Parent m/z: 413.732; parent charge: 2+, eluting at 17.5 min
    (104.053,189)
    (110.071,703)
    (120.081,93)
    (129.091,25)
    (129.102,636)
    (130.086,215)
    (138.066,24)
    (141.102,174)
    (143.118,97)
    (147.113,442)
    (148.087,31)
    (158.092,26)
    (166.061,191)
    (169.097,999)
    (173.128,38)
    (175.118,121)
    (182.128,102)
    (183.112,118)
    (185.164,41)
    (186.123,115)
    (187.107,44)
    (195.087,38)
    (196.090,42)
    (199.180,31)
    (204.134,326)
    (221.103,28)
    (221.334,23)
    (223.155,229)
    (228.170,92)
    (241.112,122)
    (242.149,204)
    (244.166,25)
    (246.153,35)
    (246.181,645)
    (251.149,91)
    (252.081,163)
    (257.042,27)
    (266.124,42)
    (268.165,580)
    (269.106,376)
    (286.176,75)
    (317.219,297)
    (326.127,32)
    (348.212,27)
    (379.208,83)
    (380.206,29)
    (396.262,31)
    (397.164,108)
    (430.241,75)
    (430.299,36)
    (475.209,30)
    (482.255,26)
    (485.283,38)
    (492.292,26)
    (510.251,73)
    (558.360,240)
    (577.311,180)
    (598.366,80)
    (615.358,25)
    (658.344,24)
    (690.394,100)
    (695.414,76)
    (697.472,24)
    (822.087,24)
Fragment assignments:
- 147.113: y1
- 204.134: y2
- 317.219: y3
- 430.299: y4
- 558.360: y6
- 695.414: y7
- 348.212: y7++
- 269.106: b2
- 326.127: b3
- 397.164: b4
- 510.251: b5
- 129.102: y1-H2O
- 130.086: y1-NH3
- 186.123: y2-H2O
- 187.107: y2-NH3
- 241.112: a2
- 482.255: a5
- 242.149: GAL internal
- 266.124: HGA internal
- 379.208: HGAL internal
- 104.053: imm M
- 110.071: imm H
Suggested sequence: MHGALLGK
ID confidence: 99%
Could also be: none in contention
PTMs: none | Formula: C36H63N11O9S | Share of listed intensity explained: 47% | Precursor neutral mass: 825.449 Da | Order not shown by the fragments: none

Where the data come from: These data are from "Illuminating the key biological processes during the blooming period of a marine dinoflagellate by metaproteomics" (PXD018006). The sample analysed here came from Prorocentrum donghaiense. Sample details: material: cells (field phytoplankton); setting: coastal sea, dinoflagellate bloom area; extract: tryptic peptides, high-pH reversed-phase fraction. The peptides come from proteins digested with trypsin. Recorded with HCD fragmentation (instrument: Q Exactive HF).